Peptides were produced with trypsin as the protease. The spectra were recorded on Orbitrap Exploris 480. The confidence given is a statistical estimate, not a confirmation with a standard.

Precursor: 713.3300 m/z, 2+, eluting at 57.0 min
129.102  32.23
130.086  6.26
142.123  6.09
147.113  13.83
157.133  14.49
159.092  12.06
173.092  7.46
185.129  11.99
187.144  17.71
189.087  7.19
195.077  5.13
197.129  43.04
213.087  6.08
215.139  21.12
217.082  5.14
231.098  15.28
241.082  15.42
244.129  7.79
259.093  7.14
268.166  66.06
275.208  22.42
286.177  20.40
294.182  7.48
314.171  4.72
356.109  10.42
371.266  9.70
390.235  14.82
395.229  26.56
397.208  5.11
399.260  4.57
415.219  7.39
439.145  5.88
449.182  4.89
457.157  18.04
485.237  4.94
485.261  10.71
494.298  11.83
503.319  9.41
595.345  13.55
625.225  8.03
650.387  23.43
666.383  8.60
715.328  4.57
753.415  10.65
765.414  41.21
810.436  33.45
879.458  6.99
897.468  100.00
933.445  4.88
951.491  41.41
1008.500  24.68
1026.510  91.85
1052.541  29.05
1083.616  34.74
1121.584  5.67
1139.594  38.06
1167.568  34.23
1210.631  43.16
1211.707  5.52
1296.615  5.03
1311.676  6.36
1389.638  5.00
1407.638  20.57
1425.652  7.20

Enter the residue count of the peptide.
Length: 11 residues.

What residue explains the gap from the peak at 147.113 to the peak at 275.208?
Between the peaks lies a gap of 128.095, matching lysine (K), for which the residue mass is 128.095.

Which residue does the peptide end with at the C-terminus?
Lysine, K.

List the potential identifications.
EEDTWDFIDKK [0.99]

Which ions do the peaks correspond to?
{"147.11": "y1", "275.21": "y2", "390.24": "y3", "503.32": "y4", "650.39": "y5", "765.41": "y6", "951.49": "y7", "1052.54": "y8", "1167.57": "y9", "1296.62": "y10", "259.09": "b2", "129.10": "y1-H2O", "130.09": "y1-NH3", "241.08": "b2-H2O", "356.11": "b3-H2O", "457.16": "b4-H2O", "231.10": "a2", "1425.65": "precursor", "449.18": "internal WDF", "159.09": "imm(W)"}
Probable second peptide in the scan: LTALESGSATVTFK/2 at m/z 712.88, with b2 215.14, b3 286.18, y2 294.18, y3 395.23, b4 399.26, y4 494.30, y5 595.35, y6 666.38, y7 753.42, y8 810.44, y9 897.47, y10 1026.51, y11 1139.59, y12 1210.63, y13 1311.68